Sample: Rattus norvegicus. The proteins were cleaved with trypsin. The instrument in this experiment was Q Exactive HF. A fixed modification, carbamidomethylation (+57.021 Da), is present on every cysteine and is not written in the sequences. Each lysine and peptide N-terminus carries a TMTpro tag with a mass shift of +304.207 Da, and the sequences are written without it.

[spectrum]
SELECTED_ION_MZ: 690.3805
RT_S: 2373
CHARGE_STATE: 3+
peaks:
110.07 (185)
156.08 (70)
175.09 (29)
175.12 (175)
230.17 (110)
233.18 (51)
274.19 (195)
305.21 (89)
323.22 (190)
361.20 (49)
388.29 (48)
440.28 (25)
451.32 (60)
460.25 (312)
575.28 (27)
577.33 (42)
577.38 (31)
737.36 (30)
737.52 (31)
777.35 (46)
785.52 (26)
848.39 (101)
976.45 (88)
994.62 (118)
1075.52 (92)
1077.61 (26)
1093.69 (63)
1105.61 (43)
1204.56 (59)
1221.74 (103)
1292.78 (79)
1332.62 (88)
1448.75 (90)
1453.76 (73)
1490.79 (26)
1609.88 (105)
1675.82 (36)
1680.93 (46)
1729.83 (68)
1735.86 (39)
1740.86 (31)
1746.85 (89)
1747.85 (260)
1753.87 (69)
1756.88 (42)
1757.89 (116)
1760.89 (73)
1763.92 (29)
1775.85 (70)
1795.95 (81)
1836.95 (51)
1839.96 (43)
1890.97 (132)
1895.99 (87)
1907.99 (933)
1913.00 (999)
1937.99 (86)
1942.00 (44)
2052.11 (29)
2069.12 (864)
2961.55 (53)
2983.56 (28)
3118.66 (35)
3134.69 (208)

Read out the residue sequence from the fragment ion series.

The precursor m/z of 690.3805 at charge 3+ translates to a neutral mass of 2068.120 Da.

In the y series, reading runs from the C-terminus and begins at water plus a proton (19.018):
y1 175.12: +156.10 = R
y2 274.19: +99.07 = V
y? 460.25: +186.06 = a gap, perhaps W, or A + D, or E + G
y? 575.28: +115.03 = D
y? 777.35: +202.07 = a gap, perhaps A + M, or D + S
y? 848.39: +71.04 = A
y? 976.45: +128.06 = Q
y? 1075.52: +99.07 = V
y? 1204.56: +129.04 = E
y? 1332.62: +128.06 = Q
From the final y ion to the whole peptide (MH+): 736.51 = K(+304.21) with the terminal +304.21

b-ion ladder, read starting at the N-terminus, from a single proton (1.007):
b1 737.52: +736.51 = K(+304.21) with the terminal +304.21
b3 994.62: +257.10 = a gap, perhaps A + W, or C(+57.02) + P, or E + Q
b4 1093.69: +99.07 = V
b5 1221.74: +128.05 = Q
b6 1292.78: +71.04 = A
b8 1609.88: +317.10 = a gap, perhaps M + W
b? 1795.95: +186.07 = a gap, perhaps W, or A + D, or E + G
From the final b ion to the full peptide (MH+, water subtracted): 255.17 = a gap, perhaps R + V

Putting the steps together: KQEVQA<gap 202.07>D<gap 186.07>VR. This is not a full sequence.

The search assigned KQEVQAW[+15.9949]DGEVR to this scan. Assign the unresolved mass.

202.07: W[+15.9949], 202.074 by calculation
186.07: GE, 186.064 by calculation
The whole peptide comes to 2068.120 Da, against 2068.120 measured.

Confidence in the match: 90%
Fragment annotation:
y1 175.12
y2 274.19
tag ion 305.21
y4 460.25
y5 575.28
b1 737.52
y6 777.35
y7 848.39
y8 976.45
b3 994.62
y9 1075.52
b4 1093.69
y10 1204.56
b5 1221.74
b6 1292.78
y11 1332.62
b8 1609.88
b10 1795.95
precursor 2069.12